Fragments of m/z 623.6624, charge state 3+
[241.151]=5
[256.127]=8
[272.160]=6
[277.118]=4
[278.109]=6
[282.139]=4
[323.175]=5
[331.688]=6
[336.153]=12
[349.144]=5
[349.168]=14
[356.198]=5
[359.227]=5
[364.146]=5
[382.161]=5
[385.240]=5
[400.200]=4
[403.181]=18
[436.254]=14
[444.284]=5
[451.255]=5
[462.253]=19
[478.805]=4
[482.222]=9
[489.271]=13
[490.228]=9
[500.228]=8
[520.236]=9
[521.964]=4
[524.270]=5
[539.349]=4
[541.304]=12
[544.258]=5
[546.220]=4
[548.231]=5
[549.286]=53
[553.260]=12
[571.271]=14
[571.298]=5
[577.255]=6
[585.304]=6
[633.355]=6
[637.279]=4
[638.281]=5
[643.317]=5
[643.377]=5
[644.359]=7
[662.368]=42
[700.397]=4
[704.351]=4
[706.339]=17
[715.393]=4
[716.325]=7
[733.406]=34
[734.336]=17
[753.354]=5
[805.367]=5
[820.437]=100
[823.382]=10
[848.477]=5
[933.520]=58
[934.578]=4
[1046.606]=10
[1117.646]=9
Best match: SVETTAYALLSALSLSDK
Confidence: 99%
Formula: C82H137N19O30
Error: -6.7 ppm
Bond coverage: 9 of 17
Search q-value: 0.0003
Source protein: Complement C4 (c4, A0A6P6LD37)
Measured neutral mass: 1867.965 Da
Order not fixed by the main ion series: S1-Y7, S16-K18
Labelled peaks: 349.168 y3; 462.253 y4; 549.286 y5; 662.368 y6; 331.688 y6^2; 733.406 y7; 820.437 y8; 933.520 y9; 1046.606 y10; 1117.646 y11; 823.382 b8; 644.359 y6-H2O; 323.175 y6-NH3^2; 715.393 y7-H2O; 500.228 b5-H2O; 571.271 b6-H2O; 734.336 b7-H2O; 805.367 b8-H2O; 272.160 int(LSA); 336.153 int(TAY); 385.240 int(ALLS); 403.181 int(ETTA)

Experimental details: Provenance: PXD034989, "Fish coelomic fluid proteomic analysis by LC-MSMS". Digest: trypsin. Mass spectrometer used: timsTOF Pro.